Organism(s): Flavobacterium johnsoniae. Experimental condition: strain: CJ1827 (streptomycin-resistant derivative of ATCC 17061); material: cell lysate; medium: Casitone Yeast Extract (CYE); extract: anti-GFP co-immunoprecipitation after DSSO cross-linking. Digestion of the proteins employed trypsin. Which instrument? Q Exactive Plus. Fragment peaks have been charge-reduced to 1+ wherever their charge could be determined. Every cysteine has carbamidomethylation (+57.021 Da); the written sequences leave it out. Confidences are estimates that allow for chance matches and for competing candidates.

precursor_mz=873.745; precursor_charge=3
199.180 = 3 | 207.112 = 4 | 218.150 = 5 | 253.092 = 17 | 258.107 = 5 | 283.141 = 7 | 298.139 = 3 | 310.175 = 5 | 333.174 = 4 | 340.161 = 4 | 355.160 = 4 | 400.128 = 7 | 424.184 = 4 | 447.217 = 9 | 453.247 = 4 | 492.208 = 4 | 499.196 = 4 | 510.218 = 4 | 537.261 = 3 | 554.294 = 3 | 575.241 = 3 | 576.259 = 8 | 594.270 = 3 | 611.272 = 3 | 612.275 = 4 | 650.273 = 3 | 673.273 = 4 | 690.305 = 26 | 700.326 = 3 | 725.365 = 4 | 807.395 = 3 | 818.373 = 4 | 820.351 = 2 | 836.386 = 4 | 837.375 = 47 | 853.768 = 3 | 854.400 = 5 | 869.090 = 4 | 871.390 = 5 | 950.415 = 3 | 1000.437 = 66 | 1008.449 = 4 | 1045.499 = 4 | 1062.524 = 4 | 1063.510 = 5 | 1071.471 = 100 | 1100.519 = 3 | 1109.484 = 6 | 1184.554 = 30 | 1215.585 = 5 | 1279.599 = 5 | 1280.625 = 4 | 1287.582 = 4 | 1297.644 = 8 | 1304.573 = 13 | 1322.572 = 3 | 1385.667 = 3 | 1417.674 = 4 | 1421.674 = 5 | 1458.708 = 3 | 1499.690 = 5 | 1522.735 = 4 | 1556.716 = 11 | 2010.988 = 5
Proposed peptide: TSSYATGPANLGN(deam)SLIAYFNENDAK, 90%
Molecular formula: C114H171N29O42; Explained intensity: 73%; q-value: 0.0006; Protein's organism: Flavobacterium johnsoniae; Measured neutral mass: 2618.213 Da; Residues whose order the peaks leave open: T1-A5, G7-A9, N13-S14, A24-K25
Peak identities:
218.150	y2
258.107	b3-H2O
283.141	int PAN
333.174	y3
340.161	int GPAN
447.217	y4
453.247	int PANLG
492.208	b5-H2O
510.218	b5
576.259	y5
611.272	b6
650.273	b7-H2O
673.273	y6-NH3
690.305	y6
818.373	b9-H2O
820.351	y7-NH3
836.386	b9
837.375	y7
950.415	b10
1000.437	y8
1045.499	b11-H2O
1063.510	b11
1071.471	y9
1184.554	y10
1280.625	y11-NH3
1297.644	y11
1304.573	b14-H2O
1322.572	b14
1417.674	b15-H2O
1499.690	y13
1556.716	y14